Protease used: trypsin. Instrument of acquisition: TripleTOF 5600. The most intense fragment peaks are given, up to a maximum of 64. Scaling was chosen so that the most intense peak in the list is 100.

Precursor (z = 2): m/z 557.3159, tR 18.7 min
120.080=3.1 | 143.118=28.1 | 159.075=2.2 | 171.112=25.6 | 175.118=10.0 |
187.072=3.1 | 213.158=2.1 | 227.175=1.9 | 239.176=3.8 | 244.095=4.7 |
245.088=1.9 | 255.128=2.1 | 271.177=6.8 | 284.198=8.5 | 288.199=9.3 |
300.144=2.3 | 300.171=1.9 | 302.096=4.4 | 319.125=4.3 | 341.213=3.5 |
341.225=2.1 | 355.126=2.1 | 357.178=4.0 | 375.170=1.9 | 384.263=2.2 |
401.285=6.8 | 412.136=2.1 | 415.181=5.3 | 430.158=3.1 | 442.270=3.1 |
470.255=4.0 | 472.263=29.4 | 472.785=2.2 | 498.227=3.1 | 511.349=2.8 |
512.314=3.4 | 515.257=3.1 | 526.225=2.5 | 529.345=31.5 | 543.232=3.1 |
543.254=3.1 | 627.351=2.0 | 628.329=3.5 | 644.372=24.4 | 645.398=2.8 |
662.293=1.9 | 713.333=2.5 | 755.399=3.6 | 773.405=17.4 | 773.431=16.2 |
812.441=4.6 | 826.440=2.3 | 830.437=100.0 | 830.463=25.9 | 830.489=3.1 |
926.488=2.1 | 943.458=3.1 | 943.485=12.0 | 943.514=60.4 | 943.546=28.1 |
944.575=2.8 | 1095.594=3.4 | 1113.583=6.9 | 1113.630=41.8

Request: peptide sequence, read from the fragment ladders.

Precursor neutral mass is 1112.617 Da (m/z 557.3159, charge state 2+).

Here is the y series, read from the C-terminus and starting from water plus a proton (19.018):
y1 175.118: +156.100 = R
y2 288.199: +113.081 = L/I
y3 401.285: +113.086 = L/I
y4 529.345: +128.060 = Q
y5 644.372: +115.027 = D
y6 773.405: +129.033 = E
y7 830.437: +57.032 = G
y8 943.514: +113.077 = L/I
Last y ion to whole peptide (MH+): 170.11 = a gap, perhaps A + V, or G + L/I

Reading the b ions from the N-terminus, with a proton (1.007) as the start:
b2 171.112: +170.105 = a gap, perhaps A + V, or G + L/I
b3 284.198: +113.086 = L/I
b4 341.213: +57.015 = G
b5 470.255: +129.042 = E
b7 713.333: +243.078 = a gap, perhaps D + Q, or E + N
Going from the last b ion to the whole peptide (MH+ minus water): 382.28 = an unassigned stretch

Putting the steps together: {170.105}LGEDQLLR. This is not a full sequence. L is written for L/I.

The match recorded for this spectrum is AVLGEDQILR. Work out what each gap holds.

170.105 Da is AV, whose residues add up to 170.106.
Whole peptide: calculated 1112.619 Da, measured 1112.617.

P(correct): 99%
Fragment ions: y1 175.118, y2 288.199, y3 401.285, y4 529.345, y5 644.372, y6 773.405, y7 830.437, y8 943.514, y8++ 472.263, b2 171.112, b3 284.198, b4 341.213, b5 470.255, b7 713.333, b8 826.440, y2-NH3 271.177, y3-NH3 384.263, y4-NH3 512.314, y5-NH3 627.351, y6-H2O 755.399, y7-H2O 812.441, y8-NH3 926.488, a2 143.118, int. GE-CO 159.075, int. GE 187.072, int. VL 213.158, int. IL 227.175, int. GED 302.096, int. DQI 357.178, int. LGED 415.181, int. GEDQ 430.158